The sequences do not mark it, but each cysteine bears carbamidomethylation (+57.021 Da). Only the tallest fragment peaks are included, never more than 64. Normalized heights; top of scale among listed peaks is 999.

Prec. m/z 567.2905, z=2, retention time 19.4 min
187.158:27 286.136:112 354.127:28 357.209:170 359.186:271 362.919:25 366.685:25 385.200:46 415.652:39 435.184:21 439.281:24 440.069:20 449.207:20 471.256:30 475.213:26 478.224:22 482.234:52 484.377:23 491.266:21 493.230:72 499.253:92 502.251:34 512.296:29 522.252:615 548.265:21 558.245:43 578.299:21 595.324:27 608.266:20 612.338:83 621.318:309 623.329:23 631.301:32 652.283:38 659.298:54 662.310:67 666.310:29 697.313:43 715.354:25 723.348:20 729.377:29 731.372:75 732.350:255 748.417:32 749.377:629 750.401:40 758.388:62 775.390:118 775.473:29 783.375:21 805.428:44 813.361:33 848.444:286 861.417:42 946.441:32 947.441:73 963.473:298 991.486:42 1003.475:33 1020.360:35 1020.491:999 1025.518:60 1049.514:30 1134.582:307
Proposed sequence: LGDVQVYPDK
Estimated confidence: very high
Formula: C51H80N12O17; Mass error: -8.8 ppm; Intensity explained: 70%; Bonds covered: 7 of 9; Protein's organism: Periconia digitata; Observed mass: 1132.566 Da; Residues whose order the peaks leave open: P8-K10
Matched peaks:
1020.491,y9
749.377,y6
522.252,y4
621.318,y5
963.473,y8
848.444,y7
359.186,y3
732.350,y6-NH3
357.209,a4
775.390,b7
286.136,b3
612.338,b6
731.372,y6-H2O
482.234,y8²⁺
385.200,b4
1003.475,y9-NH3
946.441,y8-NH3
475.213,int. VYPD
366.685,y6-NH3²⁺

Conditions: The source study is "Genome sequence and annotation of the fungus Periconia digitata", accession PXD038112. Derived from Periconia digitata. Sample details: strain: Y3 (CNCM I-4278); material: mycelium. The protease here was trypsin. Mass spectrometer: timsTOF Pro.